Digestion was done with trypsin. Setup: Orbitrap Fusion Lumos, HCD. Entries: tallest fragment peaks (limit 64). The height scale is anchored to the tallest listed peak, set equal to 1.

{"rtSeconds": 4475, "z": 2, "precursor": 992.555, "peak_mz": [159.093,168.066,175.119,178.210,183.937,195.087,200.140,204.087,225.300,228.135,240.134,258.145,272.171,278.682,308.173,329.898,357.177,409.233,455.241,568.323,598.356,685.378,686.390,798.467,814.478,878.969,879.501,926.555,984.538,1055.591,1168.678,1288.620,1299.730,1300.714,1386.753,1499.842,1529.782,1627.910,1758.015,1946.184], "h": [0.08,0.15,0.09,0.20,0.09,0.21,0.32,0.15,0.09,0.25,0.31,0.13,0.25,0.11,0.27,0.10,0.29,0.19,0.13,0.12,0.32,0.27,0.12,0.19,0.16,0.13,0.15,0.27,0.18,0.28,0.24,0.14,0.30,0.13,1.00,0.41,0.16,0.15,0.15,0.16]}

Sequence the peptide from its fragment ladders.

With m/z 992.555 and charge 2+, the precursor has a neutral mass of 1983.095 Da.

The y series is read from the C-terminus and starts from water plus a proton (19.018):
y1 175.119: +156.101 = R
y2 272.171: +97.052 = P
y3 409.233: +137.062 = H
y 798.467: +389.234 = a gap that this step does not resolve
y 926.555: +128.088 = K
y 1055.591: +129.036 = E
y 1168.678: +113.087 = L/I
y 1386.753: +218.075 = a gap, perhaps A + M(+15.99), or M + S
y 1499.842: +113.089 = L/I
Going from the last y ion to the whole peptide (MH+): 484.26 = a gap that this step does not resolve

From the N-terminus, the b series, with one proton (1.007) as its origin:
b2 228.135: +227.128 = a gap, perhaps A + R, or L/I + N, or Q + V
b3 357.177: +129.042 = E
b5 598.356: +241.179 = a gap, perhaps K + L/I
b6 685.378: +87.022 = S
b 1299.730: +614.352 = a gap that this step does not resolve

Across the two ladders, b 357.177 to the complement of y 1499.842: 128.09 = K
Across the two ladders, b 685.378 to the complement of y 1168.678: 131.05 = M
Across the two ladders, b 1299.730 to the complement of y 798.467: 113.09 = L/I
Across the two ladders, b 1299.730 to the complement of y 409.233: 276.15 = a gap, perhaps L/I + Y

What the steps support is [227.128 Da]EKLSMLEKL[276.15 Da]HPR; they leave the rest open. L stands for leucine or isoleucine, which have the same mass.

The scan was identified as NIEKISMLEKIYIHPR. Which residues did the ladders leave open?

NI accounts for the 227.128 gap (calc. 227.127).
YI accounts for the 276.15 gap (calc. 276.147).
Calculated mass 1983.098 Da; observed 1983.095 Da.

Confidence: 99%
Assigned peaks: y11 (1386.753), y12 (1499.842), a2 (200.140), b5 (598.356), internal EK-H2O (240.134), b11 (1299.730), b3 (357.177), y8 (1055.591), y7 (926.555), b6 (685.378), b2 (228.135), y2 (272.171), y9 (1168.678), y6 (798.467), y3 (409.233), y13²⁺ (814.478), y13 (1627.910), internal EK (258.145), y1 (175.119)
Probably mixed in: GHLFLQTDQPIYNPGQR [z=2] - b2 (195.087), b3 (308.173), b4 (455.241), b5 (568.323), y11 (1288.620)